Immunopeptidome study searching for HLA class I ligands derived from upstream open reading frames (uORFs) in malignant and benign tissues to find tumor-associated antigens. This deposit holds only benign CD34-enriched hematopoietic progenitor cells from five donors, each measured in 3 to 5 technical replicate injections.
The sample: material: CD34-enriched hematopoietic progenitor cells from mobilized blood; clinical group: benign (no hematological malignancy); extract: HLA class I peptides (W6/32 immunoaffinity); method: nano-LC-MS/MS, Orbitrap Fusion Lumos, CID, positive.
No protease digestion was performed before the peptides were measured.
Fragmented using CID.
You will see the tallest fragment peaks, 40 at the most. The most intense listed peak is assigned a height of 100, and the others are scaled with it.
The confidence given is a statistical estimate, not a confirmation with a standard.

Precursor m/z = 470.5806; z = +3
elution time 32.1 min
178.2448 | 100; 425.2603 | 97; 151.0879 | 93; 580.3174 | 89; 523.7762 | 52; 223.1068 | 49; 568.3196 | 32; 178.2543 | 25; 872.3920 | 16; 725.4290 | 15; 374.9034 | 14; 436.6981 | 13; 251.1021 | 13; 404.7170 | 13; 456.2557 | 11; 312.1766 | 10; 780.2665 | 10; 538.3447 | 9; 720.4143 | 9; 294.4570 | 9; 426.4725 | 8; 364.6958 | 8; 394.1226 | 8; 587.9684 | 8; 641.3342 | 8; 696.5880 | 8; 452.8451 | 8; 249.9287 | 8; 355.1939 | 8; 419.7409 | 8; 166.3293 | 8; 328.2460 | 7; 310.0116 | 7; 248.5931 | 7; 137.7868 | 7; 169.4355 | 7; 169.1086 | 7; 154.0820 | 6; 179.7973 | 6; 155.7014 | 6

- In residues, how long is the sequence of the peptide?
  Number of residues: 11.

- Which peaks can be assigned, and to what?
  y2 312.1766, y3 425.2603, y4 538.3447, y8++ 523.7762, y9++ 580.3174, b2 251.1021, b7 872.3920, b7++ 436.6981, a2 223.1068

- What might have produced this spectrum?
  SYLHENQIIHR - very high, 99%

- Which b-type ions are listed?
  b2 and b7.

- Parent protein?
  Mitogen-activated protein kinase kinase kinase 1 (MAP3K1, Q13233), residues 1358 to 1368.